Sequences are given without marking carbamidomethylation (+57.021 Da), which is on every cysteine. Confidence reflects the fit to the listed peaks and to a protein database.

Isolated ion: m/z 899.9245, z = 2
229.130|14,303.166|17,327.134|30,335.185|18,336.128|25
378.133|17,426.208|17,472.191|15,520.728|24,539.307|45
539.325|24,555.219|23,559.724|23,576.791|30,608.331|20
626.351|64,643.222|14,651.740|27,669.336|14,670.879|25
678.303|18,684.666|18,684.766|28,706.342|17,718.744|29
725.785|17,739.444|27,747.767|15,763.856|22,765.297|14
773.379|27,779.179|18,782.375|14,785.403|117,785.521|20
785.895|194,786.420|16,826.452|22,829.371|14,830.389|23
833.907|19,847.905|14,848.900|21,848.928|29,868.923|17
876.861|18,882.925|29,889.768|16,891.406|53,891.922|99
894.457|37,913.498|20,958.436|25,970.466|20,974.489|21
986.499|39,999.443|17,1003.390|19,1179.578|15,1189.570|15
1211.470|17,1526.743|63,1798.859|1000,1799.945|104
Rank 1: NDPVCNICSISGHVAR
Match confidence: strong, 90%
Mods: only the fixed ones
Chemical formula: C72H119N25O25S2
Monoisotopic mass: 1797.8250 Da
Mass error: +5.2 ppm
Matched intensity: 8%
Measured neutral mass: 1797.834 Da
Stretches of unproven order: N1-P3, V4-I7, S9-S11, G12-R16
Fragment assignments: 229.13 y2-NH3; 327.13 b3; 539.31 y5; 608.33 y6-H2O; 826.45 y8; 833.91 y15-H2O++; 891.41 prec-NH3++; 986.50 y9

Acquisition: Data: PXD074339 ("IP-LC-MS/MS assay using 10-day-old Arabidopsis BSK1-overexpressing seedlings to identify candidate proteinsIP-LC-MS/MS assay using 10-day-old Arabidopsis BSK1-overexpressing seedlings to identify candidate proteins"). organism=Arabidopsis thaliana. The digestion used trypsin. Instrument and fragmentation method: timsTOF Pro, CID.